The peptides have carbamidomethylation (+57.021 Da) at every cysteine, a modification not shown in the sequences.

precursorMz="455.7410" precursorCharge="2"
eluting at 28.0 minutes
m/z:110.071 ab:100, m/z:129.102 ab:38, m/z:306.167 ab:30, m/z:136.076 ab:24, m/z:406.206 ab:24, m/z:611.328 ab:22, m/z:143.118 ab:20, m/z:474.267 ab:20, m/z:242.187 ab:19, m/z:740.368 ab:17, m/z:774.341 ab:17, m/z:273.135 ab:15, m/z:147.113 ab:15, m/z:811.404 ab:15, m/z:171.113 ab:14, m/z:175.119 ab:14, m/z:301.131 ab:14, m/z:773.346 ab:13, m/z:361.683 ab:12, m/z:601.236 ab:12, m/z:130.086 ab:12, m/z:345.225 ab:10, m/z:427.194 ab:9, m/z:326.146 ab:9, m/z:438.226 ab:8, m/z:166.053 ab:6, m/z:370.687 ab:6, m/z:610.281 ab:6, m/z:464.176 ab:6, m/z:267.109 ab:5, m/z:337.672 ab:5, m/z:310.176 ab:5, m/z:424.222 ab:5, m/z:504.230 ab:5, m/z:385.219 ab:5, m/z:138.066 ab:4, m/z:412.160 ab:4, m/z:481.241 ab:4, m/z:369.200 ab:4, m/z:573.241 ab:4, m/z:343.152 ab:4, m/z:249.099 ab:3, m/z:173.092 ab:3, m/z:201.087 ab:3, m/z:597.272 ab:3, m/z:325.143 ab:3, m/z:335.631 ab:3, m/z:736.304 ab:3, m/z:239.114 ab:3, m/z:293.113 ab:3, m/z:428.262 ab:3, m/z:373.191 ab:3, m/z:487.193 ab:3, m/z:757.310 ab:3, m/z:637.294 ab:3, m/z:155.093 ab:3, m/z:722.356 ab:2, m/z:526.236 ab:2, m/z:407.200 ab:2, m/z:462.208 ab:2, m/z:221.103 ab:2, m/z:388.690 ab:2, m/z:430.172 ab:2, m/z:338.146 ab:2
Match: VAEHEAVR
Match confidence: confident
Theoretical neutral mass: 909.4668 Da; Cleavages seen: 7 of 7; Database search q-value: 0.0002; Cleavage: one end was not made by the enzyme; Residues the ladder does not order: none
Peaks accounted for:
m/z:110.071 ab:100 id:H immonium, m/z:129.102 ab:38 id:?, m/z:306.167 ab:30 id:y5 2+, m/z:136.076 ab:24 id:?, m/z:406.206 ab:24 id:y7 2+, m/z:611.328 ab:22 id:y5, m/z:143.118 ab:20 id:a2, m/z:474.267 ab:20 id:y4, m/z:242.187 ab:19 id:?, m/z:740.368 ab:17 id:y6, m/z:774.341 ab:17 id:?, m/z:273.135 ab:15 id:?, m/z:147.113 ab:15 id:?, m/z:811.404 ab:15 id:y7, m/z:171.113 ab:14 id:b2, m/z:175.119 ab:14 id:y1, m/z:301.131 ab:14 id:?, m/z:773.346 ab:13 id:?, m/z:361.683 ab:12 id:y6-H2O 2+, m/z:601.236 ab:12 id:?, m/z:130.086 ab:12 id:?, m/z:345.225 ab:10 id:y3, m/z:427.194 ab:9 id:?, m/z:326.146 ab:9 id:?, m/z:438.226 ab:8 id:?, m/z:166.053 ab:6 id:?, m/z:370.687 ab:6 id:y6 2+, m/z:610.281 ab:6 id:?, m/z:464.176 ab:6 id:?, m/z:267.109 ab:5 id:internal EH, m/z:337.672 ab:5 id:?, m/z:310.176 ab:5 id:?, m/z:424.222 ab:5 id:?, m/z:504.230 ab:5 id:?, m/z:385.219 ab:5 id:?, m/z:138.066 ab:4 id:?, m/z:412.160 ab:4 id:?, m/z:481.241 ab:4 id:?, m/z:369.200 ab:4 id:?, m/z:573.241 ab:4 id:?, m/z:343.152 ab:4 id:?, m/z:249.099 ab:3 id:internal EH-H2O, m/z:173.092 ab:3 id:internal AE-CO, m/z:201.087 ab:3 id:internal AE, m/z:597.272 ab:3 id:?, m/z:325.143 ab:3 id:?, m/z:335.631 ab:3 id:?, m/z:736.304 ab:3 id:?, m/z:239.114 ab:3 id:internal EH-CO, m/z:293.113 ab:3 id:?, m/z:428.262 ab:3 id:?, m/z:373.191 ab:3 id:?, m/z:487.193 ab:3 id:?, m/z:757.310 ab:3 id:?, m/z:637.294 ab:3 id:b6, m/z:155.093 ab:3 id:?, m/z:722.356 ab:2 id:y6-H2O, m/z:526.236 ab:2 id:?, m/z:407.200 ab:2 id:?, m/z:462.208 ab:2 id:?, m/z:221.103 ab:2 id:?, m/z:388.690 ab:2 id:?, m/z:430.172 ab:2 id:?, m/z:338.146 ab:2 id:internal AEH

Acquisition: Enzyme: trypsin. Acquisition: HCD on Orbitrap Exploris 480.